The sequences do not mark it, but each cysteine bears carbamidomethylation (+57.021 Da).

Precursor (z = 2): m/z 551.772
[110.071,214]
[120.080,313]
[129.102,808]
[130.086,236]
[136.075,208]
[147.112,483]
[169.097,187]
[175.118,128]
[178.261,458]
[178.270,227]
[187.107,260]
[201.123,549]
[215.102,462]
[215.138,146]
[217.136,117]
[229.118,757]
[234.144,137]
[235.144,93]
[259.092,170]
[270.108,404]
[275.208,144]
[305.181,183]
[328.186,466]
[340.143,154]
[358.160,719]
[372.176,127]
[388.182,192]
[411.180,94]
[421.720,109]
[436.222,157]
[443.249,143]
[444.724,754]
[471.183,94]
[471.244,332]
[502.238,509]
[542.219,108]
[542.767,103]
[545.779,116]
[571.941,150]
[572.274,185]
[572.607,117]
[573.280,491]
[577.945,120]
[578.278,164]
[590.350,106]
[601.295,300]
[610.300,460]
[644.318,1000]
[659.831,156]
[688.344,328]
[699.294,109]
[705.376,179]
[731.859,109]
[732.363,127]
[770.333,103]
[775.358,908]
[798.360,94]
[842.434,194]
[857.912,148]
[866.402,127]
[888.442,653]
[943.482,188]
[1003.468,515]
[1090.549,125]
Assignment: VDLMAHMASK
Chance of being right: 0.99
PTMs: none
Chemical formula: C46H79N13O14S2
Theoretical neutral mass: 1101.5311 Da
Explained intensity: 57%
Order not fixed by the main ion series: none
Fragment matches:
110.071: immonium H
129.102: y1-18
130.086: y1-17
147.112: y1
187.107: a2
201.123: internal DL-28
215.102: b2
229.118: internal DL
234.144: y2
305.181: y3
328.186: b3
340.143: internal MAH
388.182: y7(2+)
411.180: internal AHMA
436.222: y4
444.724: y8(2+)
471.183: internal MAHM
502.238: y9(2+)
542.767: parent-18(2+)
573.280: y5
644.318: y6
775.358: y7
798.360: b7
888.442: y8
1003.468: y9

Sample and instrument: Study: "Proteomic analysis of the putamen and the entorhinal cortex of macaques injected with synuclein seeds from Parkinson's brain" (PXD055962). Conditions of this sample: organism: Papio (baboon). Proteins were proteolysed with trypsin. Which instrument and fragmentation? Orbitrap Fusion Lumos and HCD.